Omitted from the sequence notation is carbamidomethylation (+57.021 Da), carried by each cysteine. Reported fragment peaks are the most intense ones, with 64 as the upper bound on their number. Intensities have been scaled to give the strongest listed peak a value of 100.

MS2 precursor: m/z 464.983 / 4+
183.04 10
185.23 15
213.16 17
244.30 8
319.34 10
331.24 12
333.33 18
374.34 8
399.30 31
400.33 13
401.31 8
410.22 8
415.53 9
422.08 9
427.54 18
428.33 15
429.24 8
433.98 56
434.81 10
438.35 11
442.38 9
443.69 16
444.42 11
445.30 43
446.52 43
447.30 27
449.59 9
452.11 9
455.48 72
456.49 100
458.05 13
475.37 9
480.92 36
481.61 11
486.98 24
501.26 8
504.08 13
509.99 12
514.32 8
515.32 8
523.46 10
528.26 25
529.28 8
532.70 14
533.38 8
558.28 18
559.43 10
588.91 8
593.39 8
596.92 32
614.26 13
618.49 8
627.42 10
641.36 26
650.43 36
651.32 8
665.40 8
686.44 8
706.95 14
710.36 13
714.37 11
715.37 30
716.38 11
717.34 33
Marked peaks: 244.30: y2 +PK, 331.24: y3 +S, 445.30: y4 +N, 558.28: y5 +L, 523.46: y9^2, 596.92: y10^2 +F, 399.30: b3 +RLE, 333.33: b5^2 +EH, 650.43: b10^2, 433.98: b10^3, 706.95: b11^2 +L, 528.26: b4 or b8^2
Potential peptides: {"RLEEHFKDEDLNSPK": "99%"}
Share of listed intensity explained: 26% | Bond coverage: 7 of 14 | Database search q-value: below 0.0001 | Neutral mass: 1855.903 Da

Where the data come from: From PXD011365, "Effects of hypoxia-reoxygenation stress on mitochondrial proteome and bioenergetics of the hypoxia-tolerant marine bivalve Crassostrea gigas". Origin (species): Magallana gigas. Sample conditions: material: gill mitochondria; extract: phosphoprotein-enriched mitochondrial proteins. The peptides result from digestion with trypsin. Fragments were measured at unit resolution, so match them within 0.5 m/z.